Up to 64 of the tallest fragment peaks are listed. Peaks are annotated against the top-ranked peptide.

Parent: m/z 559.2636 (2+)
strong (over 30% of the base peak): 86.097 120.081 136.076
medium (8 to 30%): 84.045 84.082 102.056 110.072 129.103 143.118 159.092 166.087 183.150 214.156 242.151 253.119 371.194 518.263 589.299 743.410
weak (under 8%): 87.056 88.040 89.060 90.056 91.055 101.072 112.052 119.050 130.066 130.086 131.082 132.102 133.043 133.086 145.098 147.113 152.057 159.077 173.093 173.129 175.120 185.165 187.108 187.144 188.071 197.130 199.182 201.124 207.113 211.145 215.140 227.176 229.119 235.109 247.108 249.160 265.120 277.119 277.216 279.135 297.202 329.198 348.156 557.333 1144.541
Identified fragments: nothing assigned
Assignment: no peptide assigned
Precursor neutral mass: 1116.513 Da

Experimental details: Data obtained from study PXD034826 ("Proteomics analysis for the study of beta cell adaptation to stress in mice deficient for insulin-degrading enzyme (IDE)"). Organism(s): Mus musculus. Sample details: strain: NOD; material: pancreatic islets. Digestion: trypsin. The measurements were made on timsTOF. Where isotope peaks gave a fragment's charge, it was converted to its singly charged m/z.